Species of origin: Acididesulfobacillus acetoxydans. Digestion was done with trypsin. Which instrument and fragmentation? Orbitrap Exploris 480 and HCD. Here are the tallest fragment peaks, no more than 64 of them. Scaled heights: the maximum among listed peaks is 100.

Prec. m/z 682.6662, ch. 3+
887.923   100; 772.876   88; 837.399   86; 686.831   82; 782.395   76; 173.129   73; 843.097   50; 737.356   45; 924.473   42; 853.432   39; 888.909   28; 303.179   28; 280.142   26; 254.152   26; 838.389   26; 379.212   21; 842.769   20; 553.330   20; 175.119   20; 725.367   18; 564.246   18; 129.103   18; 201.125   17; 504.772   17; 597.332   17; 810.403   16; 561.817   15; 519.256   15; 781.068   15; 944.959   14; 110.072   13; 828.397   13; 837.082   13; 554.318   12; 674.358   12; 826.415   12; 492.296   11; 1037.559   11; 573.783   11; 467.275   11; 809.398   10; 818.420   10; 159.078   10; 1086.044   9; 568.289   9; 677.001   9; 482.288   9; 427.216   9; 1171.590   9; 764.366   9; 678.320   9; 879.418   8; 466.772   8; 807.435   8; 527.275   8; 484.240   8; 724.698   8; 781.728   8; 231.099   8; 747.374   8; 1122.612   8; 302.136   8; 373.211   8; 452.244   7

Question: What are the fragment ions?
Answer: y1 +R 175.12 | y3 +GA 303.18 | y5 +TD 519.26 | y7 +LD 747.37 | y8++ +R 452.24 | y11++ +AGD 573.78 | y13++ +PE 686.83 | y14++ +T 737.36 | y15++ +A 772.88 | y16++ +E 837.40 | y17++ +T 887.92 | b2 +AS 159.08 | b4 +LT 373.21 | b15++ 764.37 | y13-NH3++ 678.32 | y16-H2O++ 828.40 | b3-H2O 254.15 | b5-H2O 484.24 | int SL-CO 173.13 | int SL 201.13 | int TE 231.10 | int TEA 302.14

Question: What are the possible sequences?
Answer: ASLTEATPEAGDRLDTDGAR - 0.99
Likely co-fragmented peptide: AAHVLKQEMLAAGGDAAVHR, 3+, precursor 682.37. Ions: b3 280.14 | b4 379.21 | y4 482.29 | b5 492.30 | y8 782.40 | y9 853.43 | y10 924.47 | y11 1037.56